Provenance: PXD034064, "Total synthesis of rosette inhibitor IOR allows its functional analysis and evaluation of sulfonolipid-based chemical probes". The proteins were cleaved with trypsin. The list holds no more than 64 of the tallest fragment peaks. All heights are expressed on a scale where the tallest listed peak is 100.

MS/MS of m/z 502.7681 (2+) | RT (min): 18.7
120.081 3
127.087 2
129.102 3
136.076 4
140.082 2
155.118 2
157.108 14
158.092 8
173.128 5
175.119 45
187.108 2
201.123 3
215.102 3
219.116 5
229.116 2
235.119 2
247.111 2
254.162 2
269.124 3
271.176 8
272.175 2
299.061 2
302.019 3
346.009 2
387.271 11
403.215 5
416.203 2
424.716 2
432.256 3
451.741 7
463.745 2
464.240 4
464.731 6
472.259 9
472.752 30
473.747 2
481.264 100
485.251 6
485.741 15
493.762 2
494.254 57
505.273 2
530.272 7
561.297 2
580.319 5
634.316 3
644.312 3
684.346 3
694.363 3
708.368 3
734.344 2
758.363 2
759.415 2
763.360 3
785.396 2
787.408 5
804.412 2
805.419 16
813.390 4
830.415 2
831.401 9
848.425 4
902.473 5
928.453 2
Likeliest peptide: RPFEK(carb)ER
Confidence: 80%
Other contenders: something else, probability 20%
Fragment ions:
120.081 3 imm(F)
127.087 2 ?
129.102 3 ?
136.076 4 ?
140.082 2 ?
155.118 2 ?
157.108 14 y1-H2O+
158.092 8 y1-NH3+
173.128 5 ?
175.119 45 y1+
187.108 2 ?
201.123 3 ?
215.102 3 ?
219.116 5 ?
229.116 2 ?
235.119 2 ?
247.111 2 ?
254.162 2 b2+
269.124 3 ?
271.176 8 ?
272.175 2 ?
299.061 2 ?
302.019 3 ?
346.009 2 ?
387.271 11 ?
403.215 5 ?
416.203 2 y6-NH3++
424.716 2 y6++
432.256 3 ?
451.741 7 ?
463.745 2 ?
464.240 4 ?
464.731 6 ?
472.259 9 ?
472.752 30 ?
473.747 2 ?
481.264 100 ?
485.251 6 ?
485.741 15 ?
493.762 2 p-H2O++
494.254 57 p-NH3++
505.273 2 ?
530.272 7 b4+
561.297 2 ?
580.319 5 ?
634.316 3 ?
644.312 3 ?
684.346 3 b5-NH3+
694.363 3 ?
708.368 3 ?
734.344 2 y5-NH3+
758.363 2 ?
759.415 2 ?
763.360 3 ?
785.396 2 ?
787.408 5 ?
804.412 2 ?
805.419 16 ?
813.390 4 b6-NH3+
830.415 2 b6+
831.401 9 y6-NH3+
848.425 4 y6+
902.473 5 ?
928.453 2 ?